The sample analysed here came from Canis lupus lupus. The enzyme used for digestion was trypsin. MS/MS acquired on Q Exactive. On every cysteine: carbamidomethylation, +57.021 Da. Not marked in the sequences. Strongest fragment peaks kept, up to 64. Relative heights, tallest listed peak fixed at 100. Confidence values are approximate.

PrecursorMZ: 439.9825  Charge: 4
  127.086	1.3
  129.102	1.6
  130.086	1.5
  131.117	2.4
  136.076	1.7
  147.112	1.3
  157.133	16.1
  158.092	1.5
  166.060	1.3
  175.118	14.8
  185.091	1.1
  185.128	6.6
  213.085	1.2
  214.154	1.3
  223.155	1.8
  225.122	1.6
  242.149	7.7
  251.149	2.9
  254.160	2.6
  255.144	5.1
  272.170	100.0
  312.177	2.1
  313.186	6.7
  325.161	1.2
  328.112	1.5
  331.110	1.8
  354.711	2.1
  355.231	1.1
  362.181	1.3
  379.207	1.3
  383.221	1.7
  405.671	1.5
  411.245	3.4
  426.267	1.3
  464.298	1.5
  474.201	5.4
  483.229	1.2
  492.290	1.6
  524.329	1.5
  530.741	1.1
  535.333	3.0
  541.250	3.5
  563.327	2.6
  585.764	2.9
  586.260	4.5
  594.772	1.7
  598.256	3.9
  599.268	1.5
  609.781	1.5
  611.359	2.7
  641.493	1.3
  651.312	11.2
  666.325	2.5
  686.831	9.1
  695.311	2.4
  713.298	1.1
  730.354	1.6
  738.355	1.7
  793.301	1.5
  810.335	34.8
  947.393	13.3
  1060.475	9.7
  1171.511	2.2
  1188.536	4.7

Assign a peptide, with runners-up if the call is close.
1. LALQLHPDRNPDDPR - 99%

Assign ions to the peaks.
175.12,y1
272.17,y2
599.27,y5
541.25,y9^2
609.78,y10^2
666.33,y11^2
730.35,y12^2
185.13,b2
426.27,b4
158.09,y1-NH3
254.16,y2-H2O
255.14,y2-NH3
695.31,y6-H2O
157.13,a2
185.09,internal PD-CO
213.09,internal PD
214.15,internal LQ-CO
223.16,internal LH-CO
242.15,internal LQ
251.15,internal LH
313.19,internal ALQ
328.11,internal PDD
355.23,internal LQL
379.21,internal QLH
483.23,internal PDRN
492.29,internal LQLH